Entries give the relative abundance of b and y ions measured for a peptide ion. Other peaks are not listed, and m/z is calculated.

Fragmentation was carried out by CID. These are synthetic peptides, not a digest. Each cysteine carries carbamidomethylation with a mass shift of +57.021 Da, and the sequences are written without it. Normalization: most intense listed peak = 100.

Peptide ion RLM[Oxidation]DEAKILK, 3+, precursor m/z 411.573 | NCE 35
135.600 1 b2++
147.113 16 y1
187.144 1 y3++
209.118 4 b3++
251.192 7 y4++
260.197 9 y2
266.631 2 b4++
270.192 5 b2
286.710 100 y5++
331.152 5 b5++
351.231 26 y6++
366.671 2 b6++
373.281 21 y3
417.228 11 b3
430.718 3 b7++
482.263 1 y8++
487.260 28 b8++
501.376 12 y4
532.255 54 b4
538.805 3 y9++
543.802 33 b9++
572.413 19 y5
661.297 40 b5
701.456 2 y6
732.334 15 b6
816.483 2 y7
860.429 6 b7
973.514 1 b8

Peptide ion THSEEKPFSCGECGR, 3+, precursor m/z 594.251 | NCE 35
175.119 1 y1
196.589 1 y3++
228.098 1 b4++
232.140 1 y2
239.114 17 b2
261.110 1 y4++
289.621 1 y5++
326.146 1 b3
369.637 1 y6++
392.171 3 y3
405.193 1 b7++
413.153 1 y7++
455.188 1 b4
478.727 1 b8++
486.687 1 y8++
521.214 1 y4
522.243 1 b9++
535.213 7 y9++
578.235 6 y5
584.231 3 b5
599.261 2 y10++
630.769 1 b11++
663.782 4 y11++
695.291 1 b12++
712.326 1 b6
728.303 19 y12++
738.266 4 y6
771.819 100 y13++
803.817 1 b14++
809.379 1 b7
825.298 7 y7
840.349 1 y14++
956.447 1 b8
972.366 1 y8
1043.479 1 b9
1069.419 12 y9
1197.514 1 y10
1260.531 1 b11
1326.557 1 y11

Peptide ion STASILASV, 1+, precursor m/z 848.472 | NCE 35
260.124 1 b3
276.155 1 y3
347.156 1 b4
389.239 7 y4
460.240 11 b5
502.324 10 y5
573.324 31 b6
589.356 7 y6
644.361 68 b7
660.393 12 y7
731.393 100 b8

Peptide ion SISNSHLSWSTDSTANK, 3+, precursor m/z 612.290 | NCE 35
201.123 3 b2
217.124 1 y4++
261.156 1 y2
288.155 1 b3
318.153 1 y6++
332.193 1 y3
368.677 1 y7++
370.190 1 b7++
402.198 1 b4
412.193 2 y8++
413.706 1 b8++
433.241 1 y4
489.230 1 b5
505.233 3 y9++
506.746 3 b9++
520.273 5 y5
548.749 1 y10++
550.262 4 b10++
600.786 42 b11++
605.291 1 y11++
626.289 1 b6
635.299 7 y6
658.299 6 b12++
673.820 1 y12++
701.815 1 b13++
717.336 1 y13++
736.347 6 y7
739.373 1 b7
752.339 1 b14++
774.358 3 y14++
787.858 1 b15++
817.874 100 y15++
823.379 5 y8
826.405 2 b8
844.879 3 b16++
1009.458 1 y9
1012.485 2 b9
1096.491 1 y10
1099.517 1 b10
1200.564 1 b11
1209.575 1 y11
1315.591 1 b12

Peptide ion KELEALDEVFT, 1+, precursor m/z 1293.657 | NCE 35
366.202 1 y3
371.229 1 b3
495.245 1 y4
500.271 3 b4
571.309 3 b5
610.272 1 y5
684.393 10 b6
723.356 1 y6
794.393 1 y7
799.420 22 b7
923.436 1 y8
928.462 20 b8
1027.531 100 b9
1036.520 1 y9
1165.562 1 y10
1174.599 90 b10

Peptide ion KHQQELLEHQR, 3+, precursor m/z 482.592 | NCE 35
152.092 1 y2++
175.119 15 y1
220.622 5 y3++
266.161 14 b2
285.143 5 y4++
303.178 7 y2
326.164 13 b5++
341.685 7 y5++
382.706 8 b6++
394.220 10 b3
398.227 13 y6++
439.248 12 b7++
440.236 100 y3
522.278 5 b4
569.279 19 y4
572.299 10 b9++
590.807 8 y9++
636.328 12 b10++
651.321 11 b5
659.337 57 y10++
682.363 12 y5
764.405 7 b6
795.447 6 y6
877.489 1 b7
924.490 1 y7
1006.532 1 b8
1052.548 1 y8
1143.591 1 b9

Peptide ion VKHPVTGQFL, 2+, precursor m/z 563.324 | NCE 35
228.171 12 b2
279.170 19 y2
281.179 1 b5++
331.703 1 b6++
360.214 1 b7++
365.230 12 b3
407.229 1 y3
424.243 7 b8++
449.743 1 y8++
462.282 4 b4
464.250 2 y4
497.777 100 b9++
513.790 5 y9++
662.398 10 b6
664.366 6 y6
719.420 3 b7
761.419 45 y7
847.478 29 b8
898.478 53 y8
994.547 4 b9
1026.573 1 y9